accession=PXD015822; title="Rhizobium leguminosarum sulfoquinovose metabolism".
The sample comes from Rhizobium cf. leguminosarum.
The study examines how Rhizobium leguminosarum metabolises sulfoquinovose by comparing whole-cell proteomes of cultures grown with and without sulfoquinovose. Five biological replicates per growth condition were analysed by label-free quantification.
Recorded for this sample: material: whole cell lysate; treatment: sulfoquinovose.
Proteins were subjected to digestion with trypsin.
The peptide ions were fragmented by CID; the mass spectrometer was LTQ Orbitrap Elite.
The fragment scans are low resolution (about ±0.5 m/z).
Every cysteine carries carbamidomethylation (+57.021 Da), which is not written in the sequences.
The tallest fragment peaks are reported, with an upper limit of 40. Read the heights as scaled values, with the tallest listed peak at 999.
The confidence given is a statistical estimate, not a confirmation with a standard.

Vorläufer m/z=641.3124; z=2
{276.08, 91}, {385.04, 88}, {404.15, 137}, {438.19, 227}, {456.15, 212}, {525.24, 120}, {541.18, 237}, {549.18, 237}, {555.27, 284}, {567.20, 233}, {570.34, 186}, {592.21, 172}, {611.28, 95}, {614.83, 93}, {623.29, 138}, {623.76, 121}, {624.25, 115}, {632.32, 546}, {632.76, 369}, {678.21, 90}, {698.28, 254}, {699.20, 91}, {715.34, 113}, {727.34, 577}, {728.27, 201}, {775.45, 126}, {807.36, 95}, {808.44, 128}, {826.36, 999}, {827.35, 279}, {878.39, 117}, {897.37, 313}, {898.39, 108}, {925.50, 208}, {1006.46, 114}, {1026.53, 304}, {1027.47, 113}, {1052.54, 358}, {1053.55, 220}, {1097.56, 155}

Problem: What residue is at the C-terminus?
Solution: Residue: arginine (R).

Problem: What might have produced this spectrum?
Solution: AALEAVCYQTR
Confidence in the match: highly likely
Next best: nothing close

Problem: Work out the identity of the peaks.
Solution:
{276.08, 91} y2, {385.04, 88} b4, {404.15, 137} y3, {438.19, 227} b5-H2O, {456.15, 212} b5, {525.24, 120} n/a, {541.18, 237} n/a, {549.18, 237} n/a, {555.27, 284} b6, {567.20, 233} y4, {570.34, 186} y9^2, {592.21, 172} n/a, {611.28, 95} n/a, {614.83, 93} n/a, {623.29, 138} n/a, {623.76, 121} n/a, {624.25, 115} n/a, {632.32, 546} precursor-H2O^2, {632.76, 369} n/a, {678.21, 90} n/a, {698.28, 254} n/a, {699.20, 91} n/a, {715.34, 113} b7, {727.34, 577} y5, {728.27, 201} y5 13C, {775.45, 126} n/a, {807.36, 95} n/a, {808.44, 128} n/a, {826.36, 999} y6, {827.35, 279} y6 13C, {878.39, 117} b8, {897.37, 313} y7, {898.39, 108} y7 13C, {925.50, 208} n/a, {1006.46, 114} b9, {1026.53, 304} y8, {1027.47, 113} y8 13C, {1052.54, 358} n/a, {1053.55, 220} n/a, {1097.56, 155} n/a

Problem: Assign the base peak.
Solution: The signal at m/z 826.36 corresponds to y6, namely the last 6 residues (VCYQTR), charge 1+.

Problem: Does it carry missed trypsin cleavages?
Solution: It has none.